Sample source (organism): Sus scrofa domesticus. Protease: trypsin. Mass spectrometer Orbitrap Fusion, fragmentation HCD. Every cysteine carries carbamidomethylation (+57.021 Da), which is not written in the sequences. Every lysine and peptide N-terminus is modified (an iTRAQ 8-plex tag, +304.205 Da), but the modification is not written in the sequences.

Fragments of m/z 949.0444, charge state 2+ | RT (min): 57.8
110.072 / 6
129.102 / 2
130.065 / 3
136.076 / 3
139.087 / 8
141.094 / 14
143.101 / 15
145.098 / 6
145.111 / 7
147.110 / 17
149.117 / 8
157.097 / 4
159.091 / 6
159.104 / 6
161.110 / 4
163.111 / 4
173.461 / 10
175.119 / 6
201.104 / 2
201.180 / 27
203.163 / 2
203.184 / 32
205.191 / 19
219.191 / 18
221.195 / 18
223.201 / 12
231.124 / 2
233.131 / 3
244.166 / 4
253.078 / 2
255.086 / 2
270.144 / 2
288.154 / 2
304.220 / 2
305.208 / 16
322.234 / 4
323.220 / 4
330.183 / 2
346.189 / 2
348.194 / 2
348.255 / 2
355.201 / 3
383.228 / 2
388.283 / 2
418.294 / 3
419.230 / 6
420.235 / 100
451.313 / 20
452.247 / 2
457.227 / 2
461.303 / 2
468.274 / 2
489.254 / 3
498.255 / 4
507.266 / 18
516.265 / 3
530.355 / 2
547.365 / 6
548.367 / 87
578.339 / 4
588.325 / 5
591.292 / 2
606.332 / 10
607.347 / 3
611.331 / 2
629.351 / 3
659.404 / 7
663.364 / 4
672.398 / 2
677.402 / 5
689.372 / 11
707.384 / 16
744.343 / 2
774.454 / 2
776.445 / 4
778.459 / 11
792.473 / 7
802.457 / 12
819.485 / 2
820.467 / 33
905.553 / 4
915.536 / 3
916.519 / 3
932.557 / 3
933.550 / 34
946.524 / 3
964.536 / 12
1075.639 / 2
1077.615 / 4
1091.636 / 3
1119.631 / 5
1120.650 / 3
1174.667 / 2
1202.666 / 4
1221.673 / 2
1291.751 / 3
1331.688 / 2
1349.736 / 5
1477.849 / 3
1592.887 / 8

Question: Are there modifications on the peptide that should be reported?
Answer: Yes. Modification(s): deamidation on N1.

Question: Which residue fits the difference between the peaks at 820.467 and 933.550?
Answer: The residue matching the gap of 113.083 is leucine or isoleucine (L/I), residue mass 113.084.

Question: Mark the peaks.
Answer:
* 159.091 = imm W
* 270.144 = int. SVT-H2O
* 288.154 = int. SVT
* 305.208 = tag ion
* 420.235 = b1
* 451.313 = y1
* 489.254 = b2-H2O
* 507.266 = b2
* 530.355 = y2-H2O
* 548.367 = y2
* 578.339 = a3
* 588.325 = b3-H2O
* 606.332 = b3
* 659.404 = y3-H2O
* 677.402 = y3
* 689.372 = b4-H2O
* 707.384 = b4
* 778.459 = y4
* 792.473 = a5
* 802.457 = b5-H2O
* 820.467 = b5
* 905.553 = a6
* 915.536 = b6-H2O
* 916.519 = b6-NH3
* 933.550 = b6
* 946.524 = y5-H2O
* 964.536 = y5
* 1077.615 = y6
* 1091.636 = a7
* 1119.631 = b7
* 1202.666 = b8-H2O
* 1291.751 = y8
* 1331.688 = b9-H2O
* 1349.736 = b9
* 1477.849 = y10

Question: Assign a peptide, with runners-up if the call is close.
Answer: N[+0.9840]SVTLIWTEPK (very strong)

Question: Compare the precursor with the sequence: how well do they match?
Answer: Calculated m/z 949.0482 implies an error of -4.0 ppm.

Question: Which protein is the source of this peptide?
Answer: Titin (A0A480SN35), residues 15063 to 15073 (other genes whose proteins hold it: 19).

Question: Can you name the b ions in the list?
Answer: b1, b2, b3, b4, b5, b6, b7 and b9.